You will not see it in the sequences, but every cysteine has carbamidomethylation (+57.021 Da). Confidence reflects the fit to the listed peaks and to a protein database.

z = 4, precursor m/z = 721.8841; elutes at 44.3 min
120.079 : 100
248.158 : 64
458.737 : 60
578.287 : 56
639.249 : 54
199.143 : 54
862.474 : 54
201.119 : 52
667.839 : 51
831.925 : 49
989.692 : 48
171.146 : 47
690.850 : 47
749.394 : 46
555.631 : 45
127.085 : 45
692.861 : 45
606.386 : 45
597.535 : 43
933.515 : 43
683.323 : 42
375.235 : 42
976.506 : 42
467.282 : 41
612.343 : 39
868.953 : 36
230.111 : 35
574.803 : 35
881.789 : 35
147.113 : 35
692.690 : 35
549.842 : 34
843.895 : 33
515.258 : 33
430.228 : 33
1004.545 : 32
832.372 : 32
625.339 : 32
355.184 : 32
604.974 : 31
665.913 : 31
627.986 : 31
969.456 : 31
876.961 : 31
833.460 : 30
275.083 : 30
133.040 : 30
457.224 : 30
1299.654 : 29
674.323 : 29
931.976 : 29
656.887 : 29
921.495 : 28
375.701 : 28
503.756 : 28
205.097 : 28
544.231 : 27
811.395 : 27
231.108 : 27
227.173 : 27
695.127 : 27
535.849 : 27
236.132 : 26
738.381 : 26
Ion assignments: 147.113 y1+, 248.158 y2+, 578.287 y5+, 749.394 y6+, 862.474 y7+, 933.515 y8+, 1004.545 y9+, 868.953 y16++, 692.690 y20+++, 199.143 b2+, 574.803 b12++, 831.925 b17++, 976.506 b20++, 931.976 b19-H2O++, 171.146 a2+, 120.079 immonium F
Top hit: VVGFHVLGPNAGEVTQGFAAALK[Carbamyl]CGLTK (0.40)
Neutral mass: 2883.507 Da

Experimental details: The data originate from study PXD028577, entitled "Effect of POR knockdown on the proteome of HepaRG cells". The material is from Homo sapiens. The sample was digested using trypsin. The instrument in this experiment was 6550 iFunnel Q-TOF LC/MS.